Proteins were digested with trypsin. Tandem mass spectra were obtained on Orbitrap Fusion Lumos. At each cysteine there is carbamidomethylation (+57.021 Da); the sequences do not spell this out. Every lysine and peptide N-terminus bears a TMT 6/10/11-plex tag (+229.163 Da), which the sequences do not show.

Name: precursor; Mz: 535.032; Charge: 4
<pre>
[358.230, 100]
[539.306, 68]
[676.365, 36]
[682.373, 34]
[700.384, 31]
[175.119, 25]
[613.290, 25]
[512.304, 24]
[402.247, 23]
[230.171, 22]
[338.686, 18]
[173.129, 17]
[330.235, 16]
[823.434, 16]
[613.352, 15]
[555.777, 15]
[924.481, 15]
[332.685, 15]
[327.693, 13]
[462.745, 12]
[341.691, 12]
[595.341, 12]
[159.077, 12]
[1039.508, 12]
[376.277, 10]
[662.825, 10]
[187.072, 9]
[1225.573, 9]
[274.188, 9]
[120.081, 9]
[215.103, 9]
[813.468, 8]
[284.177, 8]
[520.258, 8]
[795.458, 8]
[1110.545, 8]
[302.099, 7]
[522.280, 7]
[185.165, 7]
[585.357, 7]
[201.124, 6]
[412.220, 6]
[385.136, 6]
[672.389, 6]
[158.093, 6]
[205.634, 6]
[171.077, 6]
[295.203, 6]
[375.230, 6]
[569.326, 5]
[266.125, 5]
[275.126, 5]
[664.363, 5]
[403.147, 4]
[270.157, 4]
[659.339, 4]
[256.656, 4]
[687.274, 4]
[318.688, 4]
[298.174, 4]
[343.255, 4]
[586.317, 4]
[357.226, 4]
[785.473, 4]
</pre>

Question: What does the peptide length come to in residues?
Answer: It has 17 residues.

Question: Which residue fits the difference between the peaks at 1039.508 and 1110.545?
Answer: Peak-to-peak difference 71.037; matches alanine (A), residue mass 71.037.

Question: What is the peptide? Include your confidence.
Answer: {"QPGTSLVDADTFHHQVR": "99%"}

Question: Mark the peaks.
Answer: imm. F at 120.081; y1-NH3 at 158.093; int. GT at 159.077; int. SL-CO at 173.129; y1 at 175.119; int. DA at 187.072; int. SL at 201.124; int. VD at 215.103; cleaved tag at 230.171; int. HQ at 266.125; y4++ at 270.157; y2 at 274.188; int. HH at 275.126; int. DAD at 302.099; a1 at 330.235; y5++ at 338.686; b1 at 358.230; y3 at 402.247; int. DADT at 403.147; y6++ at 412.220; y7++ at 462.745; b3 at 512.304; y8++ at 520.258; y4-NH3 at 522.280; y4 at 539.306; y9++ at 555.777; a4 at 585.357; b4-H2O at 595.341; y10++ at 613.290; b4 at 613.352; y5-NH3 at 659.339; y11++ at 662.825; a5 at 672.389; y5 at 676.365; b5-H2O at 682.373; b5 at 700.384; a6 at 785.473; b6-H2O at 795.458; b6 at 813.468; y6 at 823.434; y7 at 924.481; y8 at 1039.508; y9 at 1110.545; y10 at 1225.573

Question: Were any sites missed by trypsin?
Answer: There are none.

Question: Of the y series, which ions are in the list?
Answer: y1, y2, y3, y4, y5, y6, y7, y8, y9, y10 and y11.